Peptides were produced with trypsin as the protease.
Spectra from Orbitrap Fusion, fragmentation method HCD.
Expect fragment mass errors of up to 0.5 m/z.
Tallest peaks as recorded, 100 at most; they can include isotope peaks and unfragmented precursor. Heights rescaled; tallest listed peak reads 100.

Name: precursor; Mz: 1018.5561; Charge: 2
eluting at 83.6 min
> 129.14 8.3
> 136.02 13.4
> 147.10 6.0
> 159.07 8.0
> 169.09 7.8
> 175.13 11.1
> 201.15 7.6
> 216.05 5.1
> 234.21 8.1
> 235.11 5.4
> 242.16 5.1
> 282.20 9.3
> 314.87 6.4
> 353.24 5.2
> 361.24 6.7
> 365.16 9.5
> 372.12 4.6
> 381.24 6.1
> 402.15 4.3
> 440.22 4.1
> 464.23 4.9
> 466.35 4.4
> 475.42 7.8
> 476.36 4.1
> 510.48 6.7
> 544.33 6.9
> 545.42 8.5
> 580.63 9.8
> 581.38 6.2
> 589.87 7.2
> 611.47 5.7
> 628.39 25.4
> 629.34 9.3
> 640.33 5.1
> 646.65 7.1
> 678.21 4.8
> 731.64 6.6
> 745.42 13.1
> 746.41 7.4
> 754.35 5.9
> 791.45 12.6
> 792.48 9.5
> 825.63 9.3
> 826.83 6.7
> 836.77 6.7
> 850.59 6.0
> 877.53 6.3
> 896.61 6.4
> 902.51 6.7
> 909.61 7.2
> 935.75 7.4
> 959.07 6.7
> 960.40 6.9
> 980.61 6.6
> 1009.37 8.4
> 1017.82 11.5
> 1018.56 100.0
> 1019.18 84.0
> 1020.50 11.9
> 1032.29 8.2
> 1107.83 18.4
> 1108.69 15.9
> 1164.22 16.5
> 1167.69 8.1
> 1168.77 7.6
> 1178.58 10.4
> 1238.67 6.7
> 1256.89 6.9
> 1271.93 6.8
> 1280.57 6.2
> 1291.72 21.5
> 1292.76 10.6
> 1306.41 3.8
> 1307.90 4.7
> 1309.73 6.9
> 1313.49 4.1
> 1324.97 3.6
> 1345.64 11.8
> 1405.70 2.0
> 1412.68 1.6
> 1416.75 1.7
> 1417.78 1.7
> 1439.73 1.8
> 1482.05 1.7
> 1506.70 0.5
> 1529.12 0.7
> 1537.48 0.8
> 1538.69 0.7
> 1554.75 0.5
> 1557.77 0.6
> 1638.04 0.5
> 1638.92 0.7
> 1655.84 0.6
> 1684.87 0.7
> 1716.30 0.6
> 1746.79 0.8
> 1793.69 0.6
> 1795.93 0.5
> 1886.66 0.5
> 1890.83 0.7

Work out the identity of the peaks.
y_1 +K = 147.10 | y_2 +S = 234.21 | y_3 +M = 365.16 | y_4 +V = 464.23 | y_7 +PAL = 745.42 | y_11++ = 544.33 | b_12 = 1178.58 | b_12++ = 589.87 | b_13 +L = 1291.72 | y_2-H2O = 216.05 | y_15-NH3 = 1412.68 | b_16-H2O = 1554.75 | a_1 = 129.14 | parent-H2O++ = 1009.37 | Imm-Y = 136.02 | y_7 iso1 = 746.41 | b_13 iso1 = 1292.76

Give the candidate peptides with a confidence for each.
RYAICSALAASALPALVMSK - confident, 98%

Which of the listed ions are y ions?
y1, y2, y3, y4, y7 and y11.

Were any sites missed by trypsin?
The enzyme failed to cut after R1, giving a count of 1.

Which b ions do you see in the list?
b12 and b13.